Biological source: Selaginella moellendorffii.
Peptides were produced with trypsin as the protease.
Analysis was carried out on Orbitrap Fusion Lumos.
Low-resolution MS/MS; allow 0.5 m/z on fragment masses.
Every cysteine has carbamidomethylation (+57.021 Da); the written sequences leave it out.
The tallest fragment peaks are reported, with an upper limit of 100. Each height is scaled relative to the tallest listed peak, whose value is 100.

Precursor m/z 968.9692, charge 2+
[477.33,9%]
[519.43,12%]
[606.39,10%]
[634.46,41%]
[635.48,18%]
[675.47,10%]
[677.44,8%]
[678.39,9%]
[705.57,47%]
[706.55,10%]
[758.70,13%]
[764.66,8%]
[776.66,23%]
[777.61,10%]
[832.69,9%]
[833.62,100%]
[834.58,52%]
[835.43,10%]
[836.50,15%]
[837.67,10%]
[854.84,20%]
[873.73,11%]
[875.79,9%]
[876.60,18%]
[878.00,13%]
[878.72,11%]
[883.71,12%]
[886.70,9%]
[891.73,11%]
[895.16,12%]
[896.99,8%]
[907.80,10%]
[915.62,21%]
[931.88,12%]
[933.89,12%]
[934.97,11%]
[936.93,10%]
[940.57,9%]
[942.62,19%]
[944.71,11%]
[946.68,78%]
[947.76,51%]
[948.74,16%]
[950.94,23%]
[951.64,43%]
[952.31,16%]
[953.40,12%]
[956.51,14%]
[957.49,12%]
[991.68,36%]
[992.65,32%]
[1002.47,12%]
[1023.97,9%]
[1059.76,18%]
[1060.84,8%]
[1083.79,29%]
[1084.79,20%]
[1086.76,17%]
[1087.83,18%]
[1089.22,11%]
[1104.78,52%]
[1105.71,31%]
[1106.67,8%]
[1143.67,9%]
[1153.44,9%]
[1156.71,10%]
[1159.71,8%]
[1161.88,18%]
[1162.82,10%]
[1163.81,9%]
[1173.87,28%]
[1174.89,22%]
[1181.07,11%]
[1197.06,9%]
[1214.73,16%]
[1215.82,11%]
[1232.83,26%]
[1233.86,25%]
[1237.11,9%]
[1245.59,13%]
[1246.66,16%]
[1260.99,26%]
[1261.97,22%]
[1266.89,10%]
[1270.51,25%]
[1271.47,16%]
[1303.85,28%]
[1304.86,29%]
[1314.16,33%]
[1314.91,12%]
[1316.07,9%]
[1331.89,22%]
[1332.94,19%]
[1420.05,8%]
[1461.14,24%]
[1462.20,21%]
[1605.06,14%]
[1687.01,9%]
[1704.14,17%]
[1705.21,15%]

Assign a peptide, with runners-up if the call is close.
DDFVEASNILGAADWVSK, near certain, 99%

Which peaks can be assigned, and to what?
b4: 477.33
y4: 519.43
b5: 606.39
y5: 634.46
y5 13C: 635.48
b6: 677.44
y6: 705.57
y6 13C: 706.55
b7: 764.66
y7: 776.66
y7 13C: 777.61
y8: 833.62
y8 13C: 834.58
b8: 878.72
y9: 946.68
y9 13C: 947.76
b9: 991.68
y10: 1059.76
y10 13C: 1060.84
b10-H2O: 1086.76
b10: 1104.78
b10 13C: 1105.71
b11-H2O: 1143.67
y11: 1173.87
y11 13C: 1174.89
b12-H2O: 1214.73
b12: 1232.83
b12 13C: 1233.86
y12: 1260.99
y12 13C: 1261.97
b13: 1303.85
y13: 1331.89
y13 13C: 1332.94
b16-NH3: 1687.01

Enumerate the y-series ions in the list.
y4, y5, y6, y7, y8, y9, y10, y11, y12 and y13.

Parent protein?
Maintenance of Photosystem II under High light 2 C-terminal domain-containing protein (SELMODRAFT_448501, D8T7R4), residues 130 to 147; it is shared, with other genes numbering 1.

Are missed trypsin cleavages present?
No, none.